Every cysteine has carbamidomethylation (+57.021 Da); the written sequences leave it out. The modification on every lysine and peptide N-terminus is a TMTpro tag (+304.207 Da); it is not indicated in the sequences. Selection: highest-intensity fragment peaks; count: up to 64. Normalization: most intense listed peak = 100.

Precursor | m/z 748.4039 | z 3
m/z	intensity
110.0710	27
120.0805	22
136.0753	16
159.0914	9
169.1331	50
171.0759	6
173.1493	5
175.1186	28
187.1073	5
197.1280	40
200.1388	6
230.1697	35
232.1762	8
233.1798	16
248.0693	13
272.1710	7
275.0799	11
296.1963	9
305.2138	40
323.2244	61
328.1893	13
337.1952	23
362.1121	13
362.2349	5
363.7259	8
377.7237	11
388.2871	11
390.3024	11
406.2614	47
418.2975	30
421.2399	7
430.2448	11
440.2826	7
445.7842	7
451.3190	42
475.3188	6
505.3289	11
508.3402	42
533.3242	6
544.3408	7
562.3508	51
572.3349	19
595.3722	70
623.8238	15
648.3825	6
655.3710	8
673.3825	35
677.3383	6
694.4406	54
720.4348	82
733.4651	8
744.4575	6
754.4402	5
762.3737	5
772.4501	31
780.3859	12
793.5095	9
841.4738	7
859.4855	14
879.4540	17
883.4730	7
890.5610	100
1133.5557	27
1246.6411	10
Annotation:
451.3190  y1
508.3402  y2
595.3722  y3
694.4406  y4
793.5095  y5
890.5610  y6
445.7842  y6^2
406.2614  b1
780.3859  b4
879.4540  b5
762.3737  b4-H2O
296.1963  internal PVV
362.1121  internal SCN
305.2138  whole tag
Suggested sequence: TP(ox)CTVSCNIPVVSGK (prob. 0.75) or other (prob. 0.25)
Precursor neutral mass: 2242.190 Da

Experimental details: The biological material was derived from Homo sapiens. Enzyme used for proteolysis: trypsin. Acquisition: HCD on Orbitrap Exploris 480.